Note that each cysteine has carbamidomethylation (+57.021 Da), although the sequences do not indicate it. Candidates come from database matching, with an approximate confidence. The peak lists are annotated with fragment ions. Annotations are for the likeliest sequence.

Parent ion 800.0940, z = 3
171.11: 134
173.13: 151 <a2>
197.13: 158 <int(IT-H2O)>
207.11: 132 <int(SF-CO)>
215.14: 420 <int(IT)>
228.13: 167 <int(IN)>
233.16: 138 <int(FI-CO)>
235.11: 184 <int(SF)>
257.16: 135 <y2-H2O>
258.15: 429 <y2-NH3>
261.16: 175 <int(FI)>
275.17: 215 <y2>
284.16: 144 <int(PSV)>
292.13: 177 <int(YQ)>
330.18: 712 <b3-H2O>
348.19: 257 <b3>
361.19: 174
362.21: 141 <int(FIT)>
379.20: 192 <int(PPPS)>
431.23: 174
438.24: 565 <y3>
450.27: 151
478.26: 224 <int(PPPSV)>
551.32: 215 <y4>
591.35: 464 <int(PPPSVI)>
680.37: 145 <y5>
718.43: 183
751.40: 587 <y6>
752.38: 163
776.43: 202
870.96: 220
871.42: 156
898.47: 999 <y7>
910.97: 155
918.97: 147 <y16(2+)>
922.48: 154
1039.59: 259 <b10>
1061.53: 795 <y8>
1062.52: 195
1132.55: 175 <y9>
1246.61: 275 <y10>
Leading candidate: LSFITPPPSVINAYFAELYQK
P(correct): 0.99
Elemental formula: C116H172N24O31
Intensity explained: 81%
Cleavages seen: 12 of 20
From protein: Cystathionine beta-lyase (IGS65_001295, A0AAX1K315)
Position in protein: 34-54
Taxon: Streptococcus mutans

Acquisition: Organism(s): Streptococcus mutans serotype C. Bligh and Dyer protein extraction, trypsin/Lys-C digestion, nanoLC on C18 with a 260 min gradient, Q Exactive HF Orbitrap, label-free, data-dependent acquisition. Recorded for this sample: material: cytoplasmic membrane; medium: Terleckyj defined medium; genotype: srtA deletion. Cleaved with trypsin. MS instrument: Q Exactive HF.